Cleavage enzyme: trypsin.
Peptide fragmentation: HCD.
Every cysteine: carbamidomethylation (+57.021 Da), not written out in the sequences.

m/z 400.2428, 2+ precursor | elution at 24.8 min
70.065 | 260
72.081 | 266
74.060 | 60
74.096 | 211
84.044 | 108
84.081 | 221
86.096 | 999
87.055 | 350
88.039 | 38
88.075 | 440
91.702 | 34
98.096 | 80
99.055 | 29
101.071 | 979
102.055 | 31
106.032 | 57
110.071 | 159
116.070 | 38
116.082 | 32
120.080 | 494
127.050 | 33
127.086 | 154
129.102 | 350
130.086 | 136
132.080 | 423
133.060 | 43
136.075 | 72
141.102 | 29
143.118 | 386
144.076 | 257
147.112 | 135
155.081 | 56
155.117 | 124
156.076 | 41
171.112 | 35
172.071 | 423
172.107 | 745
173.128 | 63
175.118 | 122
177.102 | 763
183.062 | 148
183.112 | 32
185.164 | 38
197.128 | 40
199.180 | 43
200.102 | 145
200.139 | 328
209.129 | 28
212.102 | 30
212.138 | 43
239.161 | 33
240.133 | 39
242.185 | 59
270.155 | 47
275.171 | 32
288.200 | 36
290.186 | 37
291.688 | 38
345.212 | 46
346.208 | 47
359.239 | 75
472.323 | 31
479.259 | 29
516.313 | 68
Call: unassigned
Neutral mass: 798.471 Da